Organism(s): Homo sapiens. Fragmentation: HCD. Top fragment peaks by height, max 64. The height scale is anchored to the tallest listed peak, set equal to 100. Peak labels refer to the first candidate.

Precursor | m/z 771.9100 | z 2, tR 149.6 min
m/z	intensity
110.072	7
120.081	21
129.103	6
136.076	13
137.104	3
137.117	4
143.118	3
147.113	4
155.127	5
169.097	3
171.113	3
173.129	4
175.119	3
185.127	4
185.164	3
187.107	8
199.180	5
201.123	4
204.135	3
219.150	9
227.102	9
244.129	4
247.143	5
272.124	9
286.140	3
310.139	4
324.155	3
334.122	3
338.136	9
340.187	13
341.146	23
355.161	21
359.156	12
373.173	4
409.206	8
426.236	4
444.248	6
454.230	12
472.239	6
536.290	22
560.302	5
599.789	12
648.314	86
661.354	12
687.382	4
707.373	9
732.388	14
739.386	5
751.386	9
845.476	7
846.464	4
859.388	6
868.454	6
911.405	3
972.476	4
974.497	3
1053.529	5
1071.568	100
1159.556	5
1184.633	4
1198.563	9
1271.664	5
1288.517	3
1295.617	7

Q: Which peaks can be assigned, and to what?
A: y1-H2O at 129.103; int(GL-CO) at 143.118; y1 at 147.113; int(GL) at 171.113; int(SL-CO) at 173.129; int(IA) at 185.127; y2-NH3 at 187.107; int(SL) at 201.123; y2 at 204.135; int(PE) at 227.102; a3 at 244.129; b3 at 272.124; int(LPE) at 340.187; b4-H2O at 341.146; b4 at 359.156; a5 at 444.248; b5-H2O at 454.230; b5 at 472.239; y11++ at 536.290; y6 at 560.302; y7 at 661.354; y8 at 732.388; y9 at 845.476; y10 at 974.497; y11 at 1071.568; y12 at 1184.633; y13 at 1271.664

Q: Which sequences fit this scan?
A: GDVSLPEIATGGLEGK
Assignment confidence: firm

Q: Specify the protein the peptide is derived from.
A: Neuroblast differentiation-associated protein AHNAK (AHNAK, Q09666), residues 467 to 482.

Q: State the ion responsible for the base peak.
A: mz=1071.568; ion=y11; description=the last 11 residues (PEIATGGLEGK), charge 1+